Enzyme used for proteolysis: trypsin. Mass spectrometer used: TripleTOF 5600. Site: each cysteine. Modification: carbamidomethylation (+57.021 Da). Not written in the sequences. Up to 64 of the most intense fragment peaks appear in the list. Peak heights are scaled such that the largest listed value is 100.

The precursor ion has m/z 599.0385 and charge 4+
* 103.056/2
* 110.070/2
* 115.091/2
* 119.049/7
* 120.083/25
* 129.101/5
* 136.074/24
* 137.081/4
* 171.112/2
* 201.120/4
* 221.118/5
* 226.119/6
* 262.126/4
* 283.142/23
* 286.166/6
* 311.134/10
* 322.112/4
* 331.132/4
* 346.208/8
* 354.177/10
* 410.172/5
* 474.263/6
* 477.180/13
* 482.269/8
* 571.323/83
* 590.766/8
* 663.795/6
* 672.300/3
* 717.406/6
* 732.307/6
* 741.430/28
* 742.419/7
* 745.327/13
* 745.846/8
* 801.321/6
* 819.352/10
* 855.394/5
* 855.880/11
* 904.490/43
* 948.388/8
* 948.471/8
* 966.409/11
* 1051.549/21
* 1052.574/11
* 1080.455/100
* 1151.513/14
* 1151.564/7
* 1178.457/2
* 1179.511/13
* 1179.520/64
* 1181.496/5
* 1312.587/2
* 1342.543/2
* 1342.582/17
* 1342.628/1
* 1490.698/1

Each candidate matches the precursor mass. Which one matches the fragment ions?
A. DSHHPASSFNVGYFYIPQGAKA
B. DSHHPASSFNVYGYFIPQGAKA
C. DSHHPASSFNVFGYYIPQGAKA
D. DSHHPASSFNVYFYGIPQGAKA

The answer is DSHHPASSFNVYFYGIPQGAKA, option D.

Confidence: near certain, 99%
What each peak is:
y4 346.208
y5 474.263
y6 571.323
y6²⁺ 286.166
y8 741.430
y9 904.490
y10 1051.549
b4 477.180
b7 732.307
b8 819.352
b8²⁺ 410.172
b9 966.409
b10 1080.455
b11 1179.520
b12 1342.582
b13²⁺ 745.327
y2-NH3 201.120
b3-H2O 322.112
b8-H2O 801.321
b9-H2O 948.388
int(GI) 171.112
int(PQ) 226.119
int(PQG) 283.142
int(PQGA) 354.177
imm(H) 110.070
imm(F) 120.083
imm(Y) 136.074